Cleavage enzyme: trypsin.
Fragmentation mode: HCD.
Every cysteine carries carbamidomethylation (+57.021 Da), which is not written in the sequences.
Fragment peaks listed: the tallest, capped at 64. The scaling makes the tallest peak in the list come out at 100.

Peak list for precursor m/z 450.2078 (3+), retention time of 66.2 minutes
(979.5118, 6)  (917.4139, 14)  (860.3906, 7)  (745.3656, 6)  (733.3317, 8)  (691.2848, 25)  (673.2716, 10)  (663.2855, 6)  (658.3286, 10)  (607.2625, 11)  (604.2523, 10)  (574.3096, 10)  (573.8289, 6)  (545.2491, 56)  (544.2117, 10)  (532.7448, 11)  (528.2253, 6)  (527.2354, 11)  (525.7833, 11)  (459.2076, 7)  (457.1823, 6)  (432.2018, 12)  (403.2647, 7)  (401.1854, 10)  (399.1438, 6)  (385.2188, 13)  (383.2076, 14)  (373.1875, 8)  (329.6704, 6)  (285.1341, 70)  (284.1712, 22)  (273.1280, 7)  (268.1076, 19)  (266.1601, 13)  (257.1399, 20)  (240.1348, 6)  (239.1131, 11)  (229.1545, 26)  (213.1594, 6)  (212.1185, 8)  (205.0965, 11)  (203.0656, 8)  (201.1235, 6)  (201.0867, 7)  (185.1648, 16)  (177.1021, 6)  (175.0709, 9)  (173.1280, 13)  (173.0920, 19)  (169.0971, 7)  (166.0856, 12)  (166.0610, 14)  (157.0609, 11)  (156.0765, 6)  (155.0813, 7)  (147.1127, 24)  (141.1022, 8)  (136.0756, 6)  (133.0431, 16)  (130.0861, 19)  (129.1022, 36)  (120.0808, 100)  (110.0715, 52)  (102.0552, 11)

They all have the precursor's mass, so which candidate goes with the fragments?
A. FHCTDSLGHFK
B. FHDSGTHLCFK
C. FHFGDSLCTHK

Choice C (FHFGDSLCTHK).

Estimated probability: 99%
Annotation: {"H immonium": 110.07, "F immonium": 120.08, "y1-H2O": 129.10, "y1-NH3": 130.09, "C(cam) immonium": 133.04, "y1": 147.11, "SL-CO internal": 173.13, "DS-CO internal": 175.07, "FG-CO internal": 177.10, "SL internal": 201.12, "DS internal": 203.07, "FG internal": 205.10, "TH internal": 239.11, "a2": 257.14, "y2-H2O": 266.16, "y4^2": 273.13, "y2": 284.17, "b2": 285.13, "y5^2": 329.67, "y6^2": 373.19, "y3": 385.22, "CTH internal": 399.14, "y10^3": 401.19, "b3": 432.20, "HFGD internal": 457.18, "y8^2": 459.21, "y4-H2O": 527.24, "y4-NH3": 528.23, "y9^2": 532.74, "y4": 545.25, "b5": 604.25, "y5": 658.33, "a6": 663.29, "b6-H2O": 673.27, "b6": 691.28, "y6": 745.37, "y7": 860.39, "y8": 917.41}